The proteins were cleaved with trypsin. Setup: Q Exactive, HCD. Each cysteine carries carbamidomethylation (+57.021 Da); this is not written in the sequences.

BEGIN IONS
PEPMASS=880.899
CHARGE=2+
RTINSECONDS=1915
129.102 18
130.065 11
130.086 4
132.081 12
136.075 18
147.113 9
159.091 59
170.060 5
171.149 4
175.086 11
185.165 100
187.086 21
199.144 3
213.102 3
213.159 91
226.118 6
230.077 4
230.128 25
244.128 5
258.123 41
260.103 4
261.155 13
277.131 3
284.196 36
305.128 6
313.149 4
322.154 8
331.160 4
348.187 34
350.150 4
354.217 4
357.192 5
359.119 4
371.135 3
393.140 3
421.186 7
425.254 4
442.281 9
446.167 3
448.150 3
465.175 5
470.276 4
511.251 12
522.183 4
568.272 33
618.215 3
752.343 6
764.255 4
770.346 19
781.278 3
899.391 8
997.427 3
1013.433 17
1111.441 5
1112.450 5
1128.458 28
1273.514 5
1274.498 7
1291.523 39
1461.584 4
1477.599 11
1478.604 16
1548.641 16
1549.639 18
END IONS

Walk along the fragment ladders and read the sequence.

The precursor ion at m/z 880.899 carries charge 2+, so its neutral mass is 1759.783 Da.

y ladder, starting at 19.018 for water plus a proton, read from the C-terminus:
y1 147.113: +128.095 = K
y2 261.155: +114.042 = N
y3 348.187: +87.032 = S
y4 511.251: +163.064 = Y
y5 568.272: +57.021 = G
y(n) 770.346: +202.074 = possibly A + M, or D + S
y(n) 899.391: +129.045 = E
y(n) 1013.433: +114.042 = N
y(n) 1128.458: +115.025 = D
y(n) 1291.523: +163.065 = Y
y(n) 1477.599: +186.076 = W
y(n) 1548.641: +71.042 = A
From the last y ion to the whole peptide (MH+): 212.15 = possibly L/I + V

b series (read from the N-terminus; start 1.007, a proton):
b2 213.159: +212.152 = possibly L/I + V
b3 284.196: +71.037 = A
b4 470.276: +186.080 = W

Sequence with mass gaps: [212.152]AWYDNE[202.074]GYSNK.

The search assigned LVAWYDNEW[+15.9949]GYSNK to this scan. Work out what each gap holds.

Gap 212.152 -> LV (212.152)
Gap 202.074 -> W[+15.9949] (202.074)
Whole peptide: calculated 1759.784 Da, measured 1759.783.

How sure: probable, 90%
What each peak is: {"129.102": "y1-18", "130.086": "y1-17", "136.075": "Imm-Y", "147.113": "y1", "159.091": "Imm-W", "185.165": "a2", "213.159": "b2", "230.077": "int DN", "230.128": "int AW-28", "244.128": "y2-17", "258.123": "int AW", "260.103": "int W[+15.9949]G", "261.155": "y2", "284.196": "b3", "322.154": "int WY-28", "331.160": "y3-17", "348.187": "y3", "350.150": "int WY", "357.192": "int VAW", "359.119": "int DNE", "393.140": "int YDN", "421.186": "int AWY", "442.281": "a4", "446.167": "int NEW[+15.9949]", "465.175": "int WYD", "470.276": "b4", "511.251": "y4", "522.183": "int YDNE", "568.272": "y5", "752.343": "y6-18", "770.346": "y6", "899.391": "y7", "1013.433": "y8", "1111.441": "y9-17", "1112.450": "y9-17 M+1", "1128.458": "y9", "1273.514": "y10-18", "1274.498": "y10-17", "1291.523": "y10", "1477.599": "y11", "1478.604": "y11 M+1", "1548.641": "y12", "1549.639": "y12 M+1"}